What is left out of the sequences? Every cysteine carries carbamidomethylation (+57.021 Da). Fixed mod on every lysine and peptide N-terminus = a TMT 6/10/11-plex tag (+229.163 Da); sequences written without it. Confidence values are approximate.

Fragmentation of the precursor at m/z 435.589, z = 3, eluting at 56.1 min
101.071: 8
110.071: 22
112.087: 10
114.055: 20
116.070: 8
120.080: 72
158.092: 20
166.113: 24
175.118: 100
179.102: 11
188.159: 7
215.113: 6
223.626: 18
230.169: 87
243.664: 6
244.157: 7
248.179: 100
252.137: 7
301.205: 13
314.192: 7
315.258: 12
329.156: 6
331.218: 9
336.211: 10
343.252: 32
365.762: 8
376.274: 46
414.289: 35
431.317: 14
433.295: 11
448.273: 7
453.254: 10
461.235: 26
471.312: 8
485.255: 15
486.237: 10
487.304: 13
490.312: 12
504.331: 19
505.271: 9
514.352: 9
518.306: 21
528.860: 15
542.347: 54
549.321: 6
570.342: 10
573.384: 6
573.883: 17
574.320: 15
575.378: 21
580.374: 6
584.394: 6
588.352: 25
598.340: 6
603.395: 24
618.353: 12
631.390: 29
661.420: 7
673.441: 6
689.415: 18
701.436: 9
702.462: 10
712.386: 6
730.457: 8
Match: LAQFIGN[Deamidated]RR
How sure: confident, 98%
Calculated monoisotopic mass: 1303.7564 Da
Share of listed intensity explained: 47%
Backbone bonds with an ion: 8 of 8
Species: Mus musculus
Precursor neutral mass: 1303.745 Da
Residues the ladder does not order: none
Marked peaks:
101.071: 8 (immonium Q)
110.071: 22 (n/a)
112.087: 10 (immonium R-NH3)
114.055: 20 (n/a)
116.070: 8 (n/a)
120.080: 72 (immonium F)
158.092: 20 (y1-NH3)
166.113: 24 (y2 2+)
175.118: 100 (y1)
179.102: 11 (n/a)
188.159: 7 (n/a)
215.113: 6 (y3-NH3 2+)
223.626: 18 (y3 2+)
230.169: 87 (intact tag)
243.664: 6 (n/a)
244.157: 7 (n/a)
248.179: 100 (n/a)
252.137: 7 (y4 2+)
301.205: 13 (n/a)
314.192: 7 (y2-NH3)
315.258: 12 (a1)
329.156: 6 (internal-GN[Deamidated]R)
331.218: 9 (y2)
336.211: 10 (n/a)
343.252: 32 (b1)
365.762: 8 (n/a)
376.274: 46 (n/a)
414.289: 35 (b2)
431.317: 14 (n/a)
433.295: 11 (n/a)
448.273: 7 (n/a)
453.254: 10 (n/a)
461.235: 26 (n/a)
471.312: 8 (n/a)
485.255: 15 (y4-H2O)
486.237: 10 (y4-NH3)
487.304: 13 (n/a)
490.312: 12 (n/a)
504.331: 19 (n/a)
505.271: 9 (n/a)
514.352: 9 (a3)
518.306: 21 (n/a)
528.860: 15 (n/a)
542.347: 54 (b3)
549.321: 6 (n/a)
570.342: 10 (n/a)
573.384: 6 (n/a)
573.883: 17 (n/a)
574.320: 15 (n/a)
575.378: 21 (n/a)
580.374: 6 (n/a)
584.394: 6 (n/a)
588.352: 25 (n/a)
598.340: 6 (n/a)
603.395: 24 (n/a)
618.353: 12 (n/a)
631.390: 29 (n/a)
661.420: 7 (a4)
673.441: 6 (n/a)
689.415: 18 (b4)
701.436: 9 (n/a)
702.462: 10 (n/a)
712.386: 6 (n/a)
730.457: 8 (n/a)

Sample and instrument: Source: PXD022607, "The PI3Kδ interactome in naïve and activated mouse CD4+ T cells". Organism of origin: Mus musculus. Cleavage enzyme: trypsin. Acquisition details: instrument Q Exactive Plus, fragmentation HCD.